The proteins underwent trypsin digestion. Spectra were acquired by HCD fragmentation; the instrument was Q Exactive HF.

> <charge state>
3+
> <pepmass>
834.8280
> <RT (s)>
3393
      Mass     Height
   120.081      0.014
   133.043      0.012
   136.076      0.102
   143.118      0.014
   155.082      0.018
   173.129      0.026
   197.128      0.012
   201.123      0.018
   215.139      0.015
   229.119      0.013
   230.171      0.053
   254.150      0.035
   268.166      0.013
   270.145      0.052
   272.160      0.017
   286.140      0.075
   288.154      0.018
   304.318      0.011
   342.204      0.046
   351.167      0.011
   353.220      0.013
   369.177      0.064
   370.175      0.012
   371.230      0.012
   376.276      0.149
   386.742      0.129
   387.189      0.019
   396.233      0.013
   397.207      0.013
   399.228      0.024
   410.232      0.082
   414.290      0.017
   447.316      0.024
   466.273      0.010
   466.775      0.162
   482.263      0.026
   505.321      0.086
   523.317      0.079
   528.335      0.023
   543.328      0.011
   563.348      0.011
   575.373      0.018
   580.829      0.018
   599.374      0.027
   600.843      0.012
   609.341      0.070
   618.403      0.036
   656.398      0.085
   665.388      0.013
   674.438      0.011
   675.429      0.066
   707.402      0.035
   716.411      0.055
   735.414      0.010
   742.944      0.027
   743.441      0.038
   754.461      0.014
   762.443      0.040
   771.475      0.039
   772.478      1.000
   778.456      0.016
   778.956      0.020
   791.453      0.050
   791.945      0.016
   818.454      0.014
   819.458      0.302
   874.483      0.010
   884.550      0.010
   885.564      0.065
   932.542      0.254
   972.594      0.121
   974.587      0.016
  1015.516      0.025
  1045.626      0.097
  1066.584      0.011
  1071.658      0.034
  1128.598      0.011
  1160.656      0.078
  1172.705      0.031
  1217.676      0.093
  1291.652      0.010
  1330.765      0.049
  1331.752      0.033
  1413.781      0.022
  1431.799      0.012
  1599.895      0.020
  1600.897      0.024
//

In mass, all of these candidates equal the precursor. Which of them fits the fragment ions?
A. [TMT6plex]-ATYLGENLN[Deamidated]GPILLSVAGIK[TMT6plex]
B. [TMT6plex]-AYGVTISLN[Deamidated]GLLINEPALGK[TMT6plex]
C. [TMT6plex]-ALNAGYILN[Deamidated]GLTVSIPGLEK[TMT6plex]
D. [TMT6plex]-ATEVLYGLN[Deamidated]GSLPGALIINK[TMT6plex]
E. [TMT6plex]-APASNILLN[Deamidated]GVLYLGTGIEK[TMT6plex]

C, sequence [TMT6plex]-ALNAGYILN[Deamidated]GLTVSIPGLEK[TMT6plex].

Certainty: confident, 99%
Fragment assignments:
| m/z | ion |
|---|---|
| 772.478 | y5 |
| 819.458 | b6 |
| 932.542 | b7 |
| 376.276 | y1 |
| 386.742 | y5++ |
| 972.594 | y7 |
| 136.076 | imm(Y) |
| 1045.626 | b8 |
| 1217.676 | b10 |
| 505.321 | y2 |
| 656.398 | b5 |
| 1160.656 | b9 |
| 286.140 | LN[Deamidated]G internal |
| 675.429 | y4 |
| 885.564 | y6 |
| 230.171 | cleaved tag |
| 270.145 | TVS-H2O internal |
| 1330.765 | b11 |
| 342.204 | ILN[Deamidated] internal |
| 618.403 | y3 |
| 254.150 | GLT-H2O internal |
| 1071.658 | y8 |
| 1172.705 | y9 |
| 599.374 | b4 |
| 173.129 | TV-CO internal |
| 1600.897 | b14-NH3 |
| 399.228 | ILN[Deamidated]G internal |
| 528.335 | b3 |
| 1599.895 | b14-H2O |
| 387.189 | N[Deamidated]GLT internal |
| 155.082 | PG internal |
| 288.154 | TVS internal |
| 201.123 | TV internal |
| 414.290 | b2 |
| 272.160 | GLT internal |
| 215.139 | LT internal |
| 754.461 | y5-H2O |
| 397.207 | PGLE internal |
| 229.119 | LN[Deamidated] internal |
| 268.166 | IPG internal |
| 1431.799 | b12 |
| 371.230 | GLTV internal |
| 197.128 | LT-H2O internal |